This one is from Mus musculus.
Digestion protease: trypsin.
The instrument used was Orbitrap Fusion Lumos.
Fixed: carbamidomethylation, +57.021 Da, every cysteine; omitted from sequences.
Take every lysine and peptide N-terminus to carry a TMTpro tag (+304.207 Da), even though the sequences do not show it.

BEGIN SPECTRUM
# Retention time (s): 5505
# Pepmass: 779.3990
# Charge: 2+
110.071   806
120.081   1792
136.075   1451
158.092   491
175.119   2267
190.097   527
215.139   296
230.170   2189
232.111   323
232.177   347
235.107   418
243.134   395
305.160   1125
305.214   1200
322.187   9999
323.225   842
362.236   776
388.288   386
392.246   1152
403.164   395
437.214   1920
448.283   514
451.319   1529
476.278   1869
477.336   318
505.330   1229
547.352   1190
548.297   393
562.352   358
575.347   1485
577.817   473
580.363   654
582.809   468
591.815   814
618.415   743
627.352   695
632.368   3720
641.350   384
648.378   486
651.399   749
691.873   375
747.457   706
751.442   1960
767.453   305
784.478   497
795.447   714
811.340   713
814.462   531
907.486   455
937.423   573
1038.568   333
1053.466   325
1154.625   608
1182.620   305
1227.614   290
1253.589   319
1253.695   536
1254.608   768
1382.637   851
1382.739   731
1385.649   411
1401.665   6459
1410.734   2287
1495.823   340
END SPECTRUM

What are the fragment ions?
175.119 y1+ | 322.187 y2+ | 437.214 y3+ | 811.340 y6+ | 1053.466 y8+ | 392.246 b1+ | 505.330 b2+ | 618.415 b3+ | 747.457 b4+ | 907.486 b5+ | 158.092 y1-NH3+ | 305.160 y2-NH3+ | 477.336 a2+ | 403.164 IEC internal | 120.081 immonium F | 305.214 tag ion

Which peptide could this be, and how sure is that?
1. SIIECVDDFR (confidence 99%)
Probably mixed in: RFGFPEGSVELYAEK, 3+, precursor 779.76. Ions: 451.319 y1+ | 580.363 y2+ | 651.399 y3+ | 814.462 y4+ | 1038.568 b6+ | 1182.620 b8+ | 1410.734 b10+